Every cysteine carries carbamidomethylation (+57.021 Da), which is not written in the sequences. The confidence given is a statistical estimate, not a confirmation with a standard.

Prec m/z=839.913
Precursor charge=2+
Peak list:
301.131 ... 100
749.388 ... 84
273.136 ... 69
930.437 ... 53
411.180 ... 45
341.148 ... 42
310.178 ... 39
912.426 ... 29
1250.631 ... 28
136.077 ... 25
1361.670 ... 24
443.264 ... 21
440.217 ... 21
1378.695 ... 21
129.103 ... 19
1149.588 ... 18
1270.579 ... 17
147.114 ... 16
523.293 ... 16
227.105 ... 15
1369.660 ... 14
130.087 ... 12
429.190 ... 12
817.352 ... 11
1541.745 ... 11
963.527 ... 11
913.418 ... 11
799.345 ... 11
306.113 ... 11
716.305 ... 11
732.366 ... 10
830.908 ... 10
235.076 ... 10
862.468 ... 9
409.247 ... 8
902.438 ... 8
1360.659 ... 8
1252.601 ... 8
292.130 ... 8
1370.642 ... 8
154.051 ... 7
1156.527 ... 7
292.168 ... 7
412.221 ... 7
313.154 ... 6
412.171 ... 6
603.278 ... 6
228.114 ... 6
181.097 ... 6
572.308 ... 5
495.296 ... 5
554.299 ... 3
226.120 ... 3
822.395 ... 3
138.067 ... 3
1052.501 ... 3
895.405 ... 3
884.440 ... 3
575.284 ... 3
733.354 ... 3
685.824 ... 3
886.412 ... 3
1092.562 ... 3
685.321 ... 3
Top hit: HYQTGETLPENVYK
How sure: 0.99
Mods: none; Chemical formula: C75H111N19O25; Theoretical neutral mass: 1677.7999 Da; Share of listed intensity explained: 86%; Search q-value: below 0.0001; Observed mass: 1677.811 Da; Order not fixed by the main ion series: P9-E10
Assigned peaks:
y(1)	147.114
y(2)	310.178
y(3)	409.247
y(4)	523.293
y(6)	749.388
y(7)	862.468
y(8)	963.527
y(9)	1092.562
y(10)	1149.588
y(11)	1250.631
y(12)	1378.695
y(13)	1541.745
b(2)	301.131
b(3)	429.190
b(6)	716.305
b(7)	817.352
b(8)	930.437
b(10)	1156.527
b(11)	1270.579
b(12)	1369.660
b(12)(2+)	685.321
y(1)-18	129.103
y(1)-17	130.087
y(2)-18	292.168
y(6)-17	732.366
y(12)-17	1361.670
b(3)-18	411.180
b(7)-18	799.345
b(8)-18	912.426
b(8)-17	913.418
a(2)	273.136
a(8)	902.438
prec-18(2+)	830.908
int. PE	227.105
int. YQ	292.130
int. PEN	341.148
int. PENV	440.217
int. PENVY	603.278
immonium Y	136.077
b(12)(2+) isotope	685.824

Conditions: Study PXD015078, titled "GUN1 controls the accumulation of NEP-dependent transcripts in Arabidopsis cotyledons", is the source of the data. Sample source (organism): Arabidopsis thaliana. Conditions of this sample: strain: Col-0; genotype: wild type; material: seedlings (cotyledons); treatment: lincomycin; time: 6 days after sowing; extract: soluble protein fraction. Protease: trypsin. The spectra were recorded on Q Exactive.